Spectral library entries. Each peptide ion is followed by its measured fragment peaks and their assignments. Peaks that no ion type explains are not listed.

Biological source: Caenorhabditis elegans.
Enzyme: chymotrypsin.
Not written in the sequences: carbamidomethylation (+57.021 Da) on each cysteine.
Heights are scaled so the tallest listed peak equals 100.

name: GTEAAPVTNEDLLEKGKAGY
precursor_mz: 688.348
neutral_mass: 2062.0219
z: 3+
x: [159.077, 169.097, 169.134, 186.124, 197.129, 216.098, 240.135, 244.093, 270.109, 288.119, 298.177, 314.219, 341.147, 359.157, 412.184, 460.170, 495.258, 541.264, 623.353, 656.290, 752.396, 865.480, 978.564, 1093.590, 1222.635, 1336.681, 1437.726, 1633.847]
intensity: [24, 14, 91, 17, 53, 17, 19, 16, 60, 33, 24, 23, 45, 28, 52, 19, 37, 14, 48, 23, 43, 38, 24, 30, 20, 37, 100, 70]
ion: ["b2", "internal AP", "internal PV-CO", "internal KG", "internal PV", "internal TN", "internal AAP", "internal NE", "b3-H2O", "b3", "internal PVT", "internal KGK", "b4-H2O", "b4", "b5-H2O", "internal TNED", "y5", "internal PVTNE", "y6", "internal PVTNED", "y7", "y8", "y9", "y10", "y11", "y12", "y13", "y15"]
Match probability: 0.99

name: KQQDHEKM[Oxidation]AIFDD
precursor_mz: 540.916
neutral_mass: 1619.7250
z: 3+
x: [134.045, 231.062, 239.151, 249.072, 637.308, 748.345, 766.353, 894.442, 1041.479, 1048.516, 1084.526, 1095.496, 1112.520, 1161.605]
intensity: [67, 37, 18, 100, 33, 19, 39, 31, 20, 46, 17, 20, 52, 38]
ion: ["y1", "y2-H2O", "b2-H2O", "y2", "b5", "b6-H2O", "b6", "b7", "b8", "b9-CH4SO", "a9", "b9-NH3", "b9", "b10-CH4SO"]
Match probability: 0.99

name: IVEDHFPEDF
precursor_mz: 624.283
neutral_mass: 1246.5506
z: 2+
x: [120.081, 166.086, 185.165, 213.160, 281.114, 364.126, 382.136, 400.163, 481.206, 489.199, 507.210, 529.206, 566.295, 594.290, 654.279, 713.364, 741.359, 1035.408]
intensity: [59, 63, 100, 24, 20, 28, 76, 16, 13, 12, 26, 42, 29, 22, 13, 20, 32, 10]
ion: ["immonium F", "y1", "a2", "b2", "y2", "internal EDH-H2O", "internal EDH", "internal DHF", "internal VEDH", "y4-H2O", "y4", "internal EDHF", "a5", "b5", "y5", "a6", "b6", "y8"]
Match probability: 0.99

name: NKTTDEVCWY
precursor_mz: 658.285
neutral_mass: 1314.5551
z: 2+
x: [133.043, 136.076, 159.092, 182.081, 226.119, 243.146, 245.077, 260.107, 319.123, 344.193, 346.125, 347.118, 368.161, 447.173, 560.268, 671.301, 689.312, 760.384, 770.369, 788.380, 930.401, 948.411]
intensity: [17, 16, 100, 17, 8, 12, 6, 4, 30, 5, 4, 13, 12, 11, 6, 7, 17, 5, 5, 19, 4, 17]
ion: ["immonium C(cam)", "immonium Y", "immonium W", "y1", "b2-NH3", "b2", "internal DE", "internal VC", "internal CW-CO", "b3", "internal TDE", "internal CW", "y2", "internal TTDE", "b5", "b6-H2O", "b6", "a7", "b7-H2O", "b7", "b8-H2O", "b8"]
Match probability: 0.99